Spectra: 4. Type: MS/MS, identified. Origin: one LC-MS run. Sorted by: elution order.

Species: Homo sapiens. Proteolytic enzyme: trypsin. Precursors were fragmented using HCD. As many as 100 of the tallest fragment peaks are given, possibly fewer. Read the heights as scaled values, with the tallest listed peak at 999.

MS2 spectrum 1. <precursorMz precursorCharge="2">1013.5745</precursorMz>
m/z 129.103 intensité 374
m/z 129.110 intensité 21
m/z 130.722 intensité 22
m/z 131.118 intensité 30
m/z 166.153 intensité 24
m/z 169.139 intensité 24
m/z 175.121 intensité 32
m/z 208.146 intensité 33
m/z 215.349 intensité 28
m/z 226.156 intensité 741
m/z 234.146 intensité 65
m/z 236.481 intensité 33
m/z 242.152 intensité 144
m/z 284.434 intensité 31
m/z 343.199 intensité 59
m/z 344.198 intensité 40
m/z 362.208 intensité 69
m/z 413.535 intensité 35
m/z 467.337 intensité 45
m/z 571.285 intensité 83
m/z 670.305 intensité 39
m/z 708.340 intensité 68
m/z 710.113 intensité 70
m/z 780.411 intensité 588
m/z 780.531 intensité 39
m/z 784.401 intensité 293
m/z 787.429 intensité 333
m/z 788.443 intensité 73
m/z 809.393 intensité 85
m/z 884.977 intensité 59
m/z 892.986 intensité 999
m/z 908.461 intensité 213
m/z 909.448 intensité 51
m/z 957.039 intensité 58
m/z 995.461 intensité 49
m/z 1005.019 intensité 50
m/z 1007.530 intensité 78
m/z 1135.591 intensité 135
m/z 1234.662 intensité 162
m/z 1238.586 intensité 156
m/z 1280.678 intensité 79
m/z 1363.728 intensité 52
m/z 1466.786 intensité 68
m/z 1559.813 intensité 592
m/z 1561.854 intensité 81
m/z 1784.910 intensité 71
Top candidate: IKPKPVEVQVVTHHMQR
Chance of being right: 0.99
Modified residues: none; Elemental formula: C90H152N28O23S; Calculated mass: 2025.1306 Da; Precursor mass error: +1.9 ppm; Bond coverage: 11 of 16; Measured neutral mass: 2025.134 Da
Peak identities:
892.986 y15 2+
226.156 internal-KP
1559.813 y13
780.411 y13 2+
908.461 y7
1234.662 y10
1135.591 y9
809.393 y6
571.285 y4
1007.530 y8
708.340 y5
957.039 y16 2+
467.337 b4
175.121 y1

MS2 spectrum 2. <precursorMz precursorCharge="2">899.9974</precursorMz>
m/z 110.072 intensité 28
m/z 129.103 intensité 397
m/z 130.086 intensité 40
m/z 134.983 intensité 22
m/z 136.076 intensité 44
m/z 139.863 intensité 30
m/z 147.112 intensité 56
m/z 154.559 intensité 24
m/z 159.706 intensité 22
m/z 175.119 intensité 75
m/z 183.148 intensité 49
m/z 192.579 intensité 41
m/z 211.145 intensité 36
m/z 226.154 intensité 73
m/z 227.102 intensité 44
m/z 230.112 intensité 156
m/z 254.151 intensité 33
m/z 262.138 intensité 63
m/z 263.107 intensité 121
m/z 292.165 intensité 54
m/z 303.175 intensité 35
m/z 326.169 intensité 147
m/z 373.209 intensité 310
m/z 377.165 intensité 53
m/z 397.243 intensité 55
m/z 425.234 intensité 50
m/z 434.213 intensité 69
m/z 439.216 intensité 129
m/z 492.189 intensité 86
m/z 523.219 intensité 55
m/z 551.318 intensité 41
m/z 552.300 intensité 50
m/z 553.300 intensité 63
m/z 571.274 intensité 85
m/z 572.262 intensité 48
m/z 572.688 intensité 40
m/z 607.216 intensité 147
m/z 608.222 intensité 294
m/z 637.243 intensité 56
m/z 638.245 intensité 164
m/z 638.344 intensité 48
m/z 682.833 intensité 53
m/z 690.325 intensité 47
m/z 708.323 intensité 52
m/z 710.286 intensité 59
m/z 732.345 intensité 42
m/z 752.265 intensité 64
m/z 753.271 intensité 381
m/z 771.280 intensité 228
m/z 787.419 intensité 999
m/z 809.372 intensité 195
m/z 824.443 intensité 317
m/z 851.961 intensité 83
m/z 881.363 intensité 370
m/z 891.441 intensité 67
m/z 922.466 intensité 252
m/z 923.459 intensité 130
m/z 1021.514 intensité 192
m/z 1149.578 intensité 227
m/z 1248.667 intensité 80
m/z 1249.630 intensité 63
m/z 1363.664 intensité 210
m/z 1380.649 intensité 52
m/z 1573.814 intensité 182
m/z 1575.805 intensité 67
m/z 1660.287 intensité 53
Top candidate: PKPIDVQVITHHMQR
Chance of being right: 0.99
Modified residues: none; Elemental formula: C79H131N25O21S; Calculated mass: 1797.9672 Da; Precursor mass error: +7.2 ppm; Bond coverage: 12 of 14; Measured neutral mass: 1797.980 Da
Peak identities:
787.419 y13 2+
922.466 y7
1149.578 y9
1363.664 y11
809.372 y6
1021.514 y8
1573.814 y13
326.169 internal-PID
571.274 y4
1248.667 y10
175.119 y1
226.154 b2
434.213 y3
708.323 y5
425.234 internal-PIDV
551.318 b5
303.175 y2
110.072 imm. H

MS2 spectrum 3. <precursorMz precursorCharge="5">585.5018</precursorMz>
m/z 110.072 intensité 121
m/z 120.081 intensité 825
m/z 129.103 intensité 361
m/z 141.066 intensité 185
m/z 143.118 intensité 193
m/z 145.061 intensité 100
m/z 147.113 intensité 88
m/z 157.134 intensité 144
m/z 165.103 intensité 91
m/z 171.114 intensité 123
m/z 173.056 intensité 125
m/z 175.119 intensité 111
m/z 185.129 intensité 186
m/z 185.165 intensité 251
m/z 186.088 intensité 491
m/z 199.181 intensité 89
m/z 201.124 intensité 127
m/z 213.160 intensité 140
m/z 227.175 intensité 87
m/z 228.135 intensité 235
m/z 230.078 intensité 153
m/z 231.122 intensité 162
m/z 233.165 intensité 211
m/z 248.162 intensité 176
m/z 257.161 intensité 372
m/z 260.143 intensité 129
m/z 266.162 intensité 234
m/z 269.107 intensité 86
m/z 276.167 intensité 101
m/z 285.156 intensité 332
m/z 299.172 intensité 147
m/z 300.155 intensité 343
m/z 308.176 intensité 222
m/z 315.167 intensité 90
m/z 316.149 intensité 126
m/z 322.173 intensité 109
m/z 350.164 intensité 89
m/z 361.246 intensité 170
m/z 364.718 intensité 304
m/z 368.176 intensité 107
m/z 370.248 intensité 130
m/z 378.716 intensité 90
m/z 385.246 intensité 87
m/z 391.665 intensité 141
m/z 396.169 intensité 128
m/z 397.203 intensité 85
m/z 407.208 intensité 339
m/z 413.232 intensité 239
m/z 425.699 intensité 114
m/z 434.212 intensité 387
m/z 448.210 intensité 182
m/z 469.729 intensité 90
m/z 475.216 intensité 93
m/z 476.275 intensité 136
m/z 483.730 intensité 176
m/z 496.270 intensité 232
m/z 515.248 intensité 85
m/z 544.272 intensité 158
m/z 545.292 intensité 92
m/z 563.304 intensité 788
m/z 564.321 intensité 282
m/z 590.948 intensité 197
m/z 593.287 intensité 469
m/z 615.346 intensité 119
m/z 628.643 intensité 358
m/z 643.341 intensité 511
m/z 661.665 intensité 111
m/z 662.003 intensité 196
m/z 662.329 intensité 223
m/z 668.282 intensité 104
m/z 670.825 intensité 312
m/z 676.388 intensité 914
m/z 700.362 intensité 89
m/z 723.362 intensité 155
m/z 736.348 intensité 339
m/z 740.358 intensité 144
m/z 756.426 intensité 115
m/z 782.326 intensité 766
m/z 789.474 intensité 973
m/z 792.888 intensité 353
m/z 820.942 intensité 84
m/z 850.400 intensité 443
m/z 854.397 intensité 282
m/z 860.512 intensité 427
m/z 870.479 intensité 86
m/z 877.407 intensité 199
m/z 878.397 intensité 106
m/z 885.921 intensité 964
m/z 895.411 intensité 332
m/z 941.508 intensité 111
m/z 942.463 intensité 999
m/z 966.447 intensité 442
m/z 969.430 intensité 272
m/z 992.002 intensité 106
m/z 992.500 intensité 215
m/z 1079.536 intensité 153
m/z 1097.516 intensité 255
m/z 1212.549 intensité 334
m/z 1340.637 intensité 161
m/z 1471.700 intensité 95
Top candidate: KHMVFLGGAVLADIMKDKDNFWMTR
Chance of being right: 0.99
Modified residues: none; Elemental formula: C132H207N35O34S3; Calculated mass: 2922.4707 Da; Precursor mass error: +0.7 ppm; Bond coverage: 21 of 24; Measured neutral mass: 2922.473 Da
Peak identities:
942.463 y15 2+
885.921 y14 2+
120.081 imm. F
643.341 b5
186.088 internal-GGA
593.287 y4
850.400 y13 2+
628.643 y15 3+
792.888 y12 2+
300.155 internal-LAD
407.208 y3
736.348 y11 2+
1212.549 y9
285.156 internal-GGAV
670.825 y10 2+
854.397 y6
969.430 y7
1097.516 y8
228.135 internal-LGG
266.162 b2
496.270 b4
992.500 y16 2+ isotope
877.407 y14-NH3 2+
590.948 y14 3+
662.003 y16 3+ isotope
1340.637 y10
723.362 y19 3+
299.172 internal-LGGA
740.358 y5
110.072 imm. H
615.346 a5
756.426 b6
661.665 y16 3+
175.119 y1
941.508 b9
322.173 b5 2+
368.176 internal-HMV
992.002 y16 2+
276.167 y2
1471.700 y11
378.716 b6 2+
515.248 internal-HMVF
397.203 b3

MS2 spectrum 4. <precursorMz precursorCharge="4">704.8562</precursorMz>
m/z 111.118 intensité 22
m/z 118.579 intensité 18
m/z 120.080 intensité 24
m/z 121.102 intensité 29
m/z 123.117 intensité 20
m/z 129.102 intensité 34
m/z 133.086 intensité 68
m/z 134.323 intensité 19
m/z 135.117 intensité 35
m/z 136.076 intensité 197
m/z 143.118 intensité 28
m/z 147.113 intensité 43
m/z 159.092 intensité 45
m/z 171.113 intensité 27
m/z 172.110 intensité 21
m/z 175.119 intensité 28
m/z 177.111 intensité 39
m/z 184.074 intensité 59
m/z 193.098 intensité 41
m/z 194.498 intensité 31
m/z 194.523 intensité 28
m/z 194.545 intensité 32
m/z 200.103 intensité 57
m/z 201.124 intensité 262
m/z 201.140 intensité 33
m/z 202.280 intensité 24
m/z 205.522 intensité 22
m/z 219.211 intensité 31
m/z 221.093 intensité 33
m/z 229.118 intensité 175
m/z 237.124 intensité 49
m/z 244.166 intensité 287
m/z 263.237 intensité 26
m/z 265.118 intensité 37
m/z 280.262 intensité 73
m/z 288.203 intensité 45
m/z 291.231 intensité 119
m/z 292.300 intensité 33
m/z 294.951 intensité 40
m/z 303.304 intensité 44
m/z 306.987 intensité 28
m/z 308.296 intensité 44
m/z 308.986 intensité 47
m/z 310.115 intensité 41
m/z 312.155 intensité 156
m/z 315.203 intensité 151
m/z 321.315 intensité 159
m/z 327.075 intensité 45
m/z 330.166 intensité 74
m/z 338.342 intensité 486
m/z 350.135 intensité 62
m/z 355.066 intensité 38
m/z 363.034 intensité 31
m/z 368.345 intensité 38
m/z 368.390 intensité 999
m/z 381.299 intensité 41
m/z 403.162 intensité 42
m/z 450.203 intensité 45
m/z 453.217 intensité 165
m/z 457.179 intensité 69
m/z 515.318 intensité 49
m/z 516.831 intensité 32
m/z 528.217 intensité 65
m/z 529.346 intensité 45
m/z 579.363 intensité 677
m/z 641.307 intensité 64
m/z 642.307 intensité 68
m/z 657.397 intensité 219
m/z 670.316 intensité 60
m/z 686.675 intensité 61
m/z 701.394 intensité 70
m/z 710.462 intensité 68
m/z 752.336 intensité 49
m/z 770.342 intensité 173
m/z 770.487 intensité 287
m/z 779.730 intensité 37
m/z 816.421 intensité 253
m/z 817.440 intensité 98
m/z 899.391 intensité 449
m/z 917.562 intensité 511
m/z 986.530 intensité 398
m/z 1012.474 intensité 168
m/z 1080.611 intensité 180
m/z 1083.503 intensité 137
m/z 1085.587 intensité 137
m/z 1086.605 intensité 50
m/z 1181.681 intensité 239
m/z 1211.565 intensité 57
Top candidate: DGHFALEELAQAGYEVVGLDWTVAPK isolated at M+1
Chance of being right: 0.90
Modified residues: none; Elemental formula: C129H191N31O40; Calculated mass: 2814.3865 Da; Bond coverage: 18 of 25; Measured neutral mass: 2815.396 Da (M+1 peak)
Peak identities:
899.391 b8
986.530 y9
244.166 y2
816.421 y7
136.076 imm. Y
770.342 b7
1012.474 b9
312.155 b6-H2O 2+
315.203 y3
1085.587 y10
1083.503 b10
701.394 y6
457.179 b4
642.307 b6 isotope
528.217 b5
641.307 b6
350.135 internal-GYE
670.316 b13 2+
1211.565 b11
752.336 b7-H2O
515.318 y5
159.092 imm. W
450.203 b8 2+
147.113 y1
403.162 internal-DWT
310.115 b3
129.102 y1-H2O
120.080 imm. F